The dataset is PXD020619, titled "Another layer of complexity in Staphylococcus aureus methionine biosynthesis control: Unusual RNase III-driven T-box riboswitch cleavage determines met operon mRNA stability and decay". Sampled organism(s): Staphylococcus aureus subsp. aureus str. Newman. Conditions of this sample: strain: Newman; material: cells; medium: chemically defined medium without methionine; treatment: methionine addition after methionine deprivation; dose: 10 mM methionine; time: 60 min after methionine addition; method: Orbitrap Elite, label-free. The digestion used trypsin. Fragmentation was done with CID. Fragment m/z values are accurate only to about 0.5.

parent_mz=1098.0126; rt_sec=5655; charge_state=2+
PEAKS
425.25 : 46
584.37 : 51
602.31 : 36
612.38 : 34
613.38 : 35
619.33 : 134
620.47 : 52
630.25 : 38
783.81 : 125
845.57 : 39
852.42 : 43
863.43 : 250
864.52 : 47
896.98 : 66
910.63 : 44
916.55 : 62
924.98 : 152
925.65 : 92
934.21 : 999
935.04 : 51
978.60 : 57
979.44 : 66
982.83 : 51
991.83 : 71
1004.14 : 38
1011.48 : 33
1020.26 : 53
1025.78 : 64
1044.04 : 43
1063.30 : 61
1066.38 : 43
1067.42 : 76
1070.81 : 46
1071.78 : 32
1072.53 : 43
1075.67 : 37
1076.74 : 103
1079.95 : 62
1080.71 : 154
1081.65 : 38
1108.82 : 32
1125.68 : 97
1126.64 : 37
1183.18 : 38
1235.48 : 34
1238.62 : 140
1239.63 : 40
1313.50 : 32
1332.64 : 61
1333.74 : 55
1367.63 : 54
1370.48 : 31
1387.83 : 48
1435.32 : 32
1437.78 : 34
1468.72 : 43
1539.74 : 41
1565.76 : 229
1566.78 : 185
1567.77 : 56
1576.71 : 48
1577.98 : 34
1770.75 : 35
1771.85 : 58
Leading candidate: [+57.0215]-VGDGPFPTELFDEDGHHIR - moderate / VGD[+57.0215]GPFPTELFDEDGHHIR - very weak
Precursor neutral mass: 2194.011 Da
Peak annotations (top candidate): y16^2 (934.21) | y7 (863.43) | y13 (1565.76) | y13 M+1 (1566.78) | y16-H2O^2 (924.98) | y10 (1238.62) | y5 (619.33) | y13^2 (783.81) | y9 (1125.68) | b12 (1332.64) | y8 (978.60) | b12 M+1 (1333.74) | y11 (1367.63) | y5 M+1 (620.47) | b14 (1576.71) | y7 M+1 (864.52) | y3 (425.25) | y12 (1468.72) | y10 M+1 (1239.63) | b6 (630.25) | y9 M+1 (1126.64) | b16 (1770.75) | b6-H2O (612.38)